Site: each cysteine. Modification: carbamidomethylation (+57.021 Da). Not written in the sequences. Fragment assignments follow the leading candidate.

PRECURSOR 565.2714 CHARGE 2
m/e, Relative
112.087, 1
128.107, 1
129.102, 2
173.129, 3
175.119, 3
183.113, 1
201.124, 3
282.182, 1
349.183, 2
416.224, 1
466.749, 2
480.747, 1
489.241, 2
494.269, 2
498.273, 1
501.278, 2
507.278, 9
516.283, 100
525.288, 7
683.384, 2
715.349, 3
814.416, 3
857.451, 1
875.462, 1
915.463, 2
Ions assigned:
imm(R-NH3): 112.087
a2: 173.129
y1: 175.119
b2-H2O: 183.113
b2: 201.124
b3-H2O: 282.182
y3: 349.183
y8-H3PO4++: 416.224
y9-H3PO4++: 466.749
y5-H3PO4: 489.241
prec-H3PO4++: 516.283
b7-H3PO4: 683.384
b9-H3PO4: 857.451
Possible identities: {"VTVSRAS[Phospho]SSR": "leaning, 70%", "VTVS[Phospho]RASSSR": "doubtful, 20%"}
Protein match: Lamin-B1 (LMNB1, P20700) | Taxon: Homo sapiens | Measured neutral mass: 1128.528 Da

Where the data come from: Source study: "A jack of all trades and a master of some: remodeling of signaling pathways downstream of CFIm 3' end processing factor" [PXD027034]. Sample source (organism): Homo sapiens. Recorded for this sample: material: cultured cells (cell line). Run on Q Exactive HF.